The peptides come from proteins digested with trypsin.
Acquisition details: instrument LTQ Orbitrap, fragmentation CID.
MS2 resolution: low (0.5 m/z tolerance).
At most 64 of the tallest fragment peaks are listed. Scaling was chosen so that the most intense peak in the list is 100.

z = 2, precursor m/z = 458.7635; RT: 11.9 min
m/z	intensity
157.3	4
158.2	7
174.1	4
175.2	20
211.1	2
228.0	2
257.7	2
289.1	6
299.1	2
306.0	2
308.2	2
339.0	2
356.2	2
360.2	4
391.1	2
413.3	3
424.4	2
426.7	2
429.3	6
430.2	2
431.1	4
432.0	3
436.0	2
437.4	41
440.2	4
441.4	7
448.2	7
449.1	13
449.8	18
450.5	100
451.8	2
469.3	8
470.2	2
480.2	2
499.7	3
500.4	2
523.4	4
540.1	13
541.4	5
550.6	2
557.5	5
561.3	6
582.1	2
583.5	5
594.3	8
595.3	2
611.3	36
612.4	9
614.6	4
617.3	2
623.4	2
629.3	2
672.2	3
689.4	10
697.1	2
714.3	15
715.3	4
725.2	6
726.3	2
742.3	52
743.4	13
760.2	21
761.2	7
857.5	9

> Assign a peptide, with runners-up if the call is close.
1. RAQIAAMR (99%)

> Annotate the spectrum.
175.2 is y1, 448.2 is y4, 561.3 is y5, 689.4 is y6, 760.2 is y7, 469.3 is b4, 540.1 is b5, 611.3 is b6, 742.3 is b7, 289.1 is y2-NH3, 431.1 is y4-NH3, 672.2 is y6-NH3, 523.4 is b5-NH3, 594.3 is b6-NH3, 714.3 is a7, 449.8 is prec-H2O++, 470.2 is b4 M+1, 595.3 is b6-NH3 M+1, 612.4 is b6 M+1, 743.4 is b7 M+1, 761.2 is y7 M+1

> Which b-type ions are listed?
b4, b5, b6 and b7.

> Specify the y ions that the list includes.
y1, y4, y5, y6 and y7.

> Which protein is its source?
Protein translocase subunit SecA (secA, A0A2T5IMH3), residues 816 to 823.

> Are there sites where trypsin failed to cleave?
1 left uncut: after R1.